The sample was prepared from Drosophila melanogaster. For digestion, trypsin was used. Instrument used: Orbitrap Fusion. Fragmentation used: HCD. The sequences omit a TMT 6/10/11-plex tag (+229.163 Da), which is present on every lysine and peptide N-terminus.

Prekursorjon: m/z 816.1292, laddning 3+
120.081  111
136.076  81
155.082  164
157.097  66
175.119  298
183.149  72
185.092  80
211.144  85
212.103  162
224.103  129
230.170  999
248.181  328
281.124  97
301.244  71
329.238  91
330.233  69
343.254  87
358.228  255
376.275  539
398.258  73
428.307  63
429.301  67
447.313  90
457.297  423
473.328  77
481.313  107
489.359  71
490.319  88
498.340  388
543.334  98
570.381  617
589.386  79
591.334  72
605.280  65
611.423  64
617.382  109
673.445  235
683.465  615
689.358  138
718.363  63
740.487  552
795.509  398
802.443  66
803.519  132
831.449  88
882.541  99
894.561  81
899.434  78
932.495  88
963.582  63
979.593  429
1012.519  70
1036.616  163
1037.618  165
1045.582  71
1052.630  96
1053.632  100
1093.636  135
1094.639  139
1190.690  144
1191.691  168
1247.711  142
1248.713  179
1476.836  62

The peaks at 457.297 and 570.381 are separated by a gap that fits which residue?
The gap equals 113.084 and corresponds to leucine or isoleucine (L/I), which has a residue mass of 113.084.

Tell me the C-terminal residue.
Residue: arginine (R).

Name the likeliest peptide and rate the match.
{"QVLLGPGSAM[+15.9949]GPGGPSPSLPLIR": "99%"}

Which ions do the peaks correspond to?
{"155.08": "int. GP", "157.10": "int. PS-CO", "175.12": "y1", "183.15": "int. LP-CO", "185.09": "int. PS", "211.14": "int. LP", "212.10": "int. GPG", "230.17": "tag ion", "330.23": "a1", "358.23": "b1", "398.26": "y7(2+)", "429.30": "a2", "457.30": "b2", "481.31": "y4-NH3", "498.34": "y4", "570.38": "b3", "611.42": "y5", "683.47": "b4", "689.36": "y14-NH3(2+)", "740.49": "b5", "795.51": "y7", "882.54": "y8", "894.56": "b7", "963.58": "b8-H2O", "979.59": "y9", "1036.62": "y10", "1037.62": "y10 M+1", "1052.63": "b9", "1053.63": "b9 M+1", "1093.64": "y11", "1094.64": "y11 M+1", "1190.69": "y12", "1191.69": "y12 M+1", "1247.71": "y13", "1248.71": "y13 M+1"}